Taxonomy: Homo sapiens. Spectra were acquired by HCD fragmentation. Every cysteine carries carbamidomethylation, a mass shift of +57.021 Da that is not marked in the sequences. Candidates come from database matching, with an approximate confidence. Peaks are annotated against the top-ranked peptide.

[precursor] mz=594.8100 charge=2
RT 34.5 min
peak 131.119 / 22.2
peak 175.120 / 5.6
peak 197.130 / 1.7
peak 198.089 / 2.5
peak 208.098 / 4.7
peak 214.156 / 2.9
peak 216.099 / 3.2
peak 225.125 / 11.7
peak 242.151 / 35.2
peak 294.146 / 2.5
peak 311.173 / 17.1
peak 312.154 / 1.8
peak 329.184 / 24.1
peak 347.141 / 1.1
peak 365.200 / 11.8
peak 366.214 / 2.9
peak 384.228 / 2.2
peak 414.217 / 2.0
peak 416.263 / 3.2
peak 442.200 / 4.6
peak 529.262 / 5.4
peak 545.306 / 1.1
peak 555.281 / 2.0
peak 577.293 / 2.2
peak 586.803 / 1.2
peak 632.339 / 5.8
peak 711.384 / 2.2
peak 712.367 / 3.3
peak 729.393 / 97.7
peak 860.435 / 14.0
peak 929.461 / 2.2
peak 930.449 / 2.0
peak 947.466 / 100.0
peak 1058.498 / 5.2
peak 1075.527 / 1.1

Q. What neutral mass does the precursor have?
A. The value is 1187.605 Da, the product of (m/z − 1.00728) and 2.

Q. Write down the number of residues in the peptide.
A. A total of 10 residues.

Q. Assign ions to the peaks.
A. y1 175.120; y3 416.263; y4 545.306; y5 632.339; y6 729.393; y6++ 365.200; y7 860.435; y8 947.466; y9 1075.527; b2 242.151; b3 329.184; y6-H2O 711.384; y6-NH3 712.367; y8-H2O 929.461; y9-NH3 1058.498; y9-H2O++ 529.262; b2-NH3 225.125; b3-H2O 311.173; b3-NH3 312.154; a2 214.156; internal QS-H2O 198.089; internal QS 216.099; internal QSM 347.141; internal PSEQI 555.281

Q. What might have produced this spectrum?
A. LQSMPSEQIR - confident

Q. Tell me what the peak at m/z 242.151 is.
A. m/z 242.151 corresponds to b2, i.e. the first 2 residues (LQ), charge 1+.

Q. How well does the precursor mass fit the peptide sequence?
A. The deviation from the calculated m/z of 594.8057 is +7.2 ppm.

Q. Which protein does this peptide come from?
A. Eukaryotic translation initiation factor 3 subunit A (EIF3A, Q14152), residues 511 to 520.